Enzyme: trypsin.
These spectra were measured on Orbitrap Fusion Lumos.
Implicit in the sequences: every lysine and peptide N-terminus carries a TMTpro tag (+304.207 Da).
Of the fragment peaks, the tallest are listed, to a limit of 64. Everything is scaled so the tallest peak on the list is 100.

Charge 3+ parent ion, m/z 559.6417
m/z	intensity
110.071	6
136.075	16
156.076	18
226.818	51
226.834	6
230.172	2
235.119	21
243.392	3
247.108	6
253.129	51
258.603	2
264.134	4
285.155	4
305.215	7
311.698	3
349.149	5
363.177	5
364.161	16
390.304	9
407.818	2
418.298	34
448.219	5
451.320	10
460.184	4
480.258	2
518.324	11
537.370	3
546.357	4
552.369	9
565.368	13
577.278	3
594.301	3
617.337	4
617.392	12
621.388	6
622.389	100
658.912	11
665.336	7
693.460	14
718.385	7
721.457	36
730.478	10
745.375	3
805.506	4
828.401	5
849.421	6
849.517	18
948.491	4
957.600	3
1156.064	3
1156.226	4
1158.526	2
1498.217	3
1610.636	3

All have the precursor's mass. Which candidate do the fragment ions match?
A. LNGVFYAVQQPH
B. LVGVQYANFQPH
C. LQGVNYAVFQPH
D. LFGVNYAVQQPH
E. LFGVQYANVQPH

Choice E, LFGVQYANVQPH.

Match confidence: very high, 99%
Identified fragments: 156.076 y1+, 253.129 y2+, 480.258 y4+, 594.301 y5+, 665.336 y6+, 828.401 y7+, 418.298 b1+, 565.368 b2+, 622.389 b3+, 721.457 b4+, 849.517 b5+, 235.119 y2-H2O+, 363.177 y3-H2O+, 364.161 y3-NH3+, 577.278 y5-NH3+, 390.304 a1+, 537.370 a2+, 693.460 a4+, 285.155 internal-GVQ, 349.149 internal-YAN, 448.219 internal-GVQY, 110.071 H immonium, 136.075 Y immonium, 305.215 cleaved tag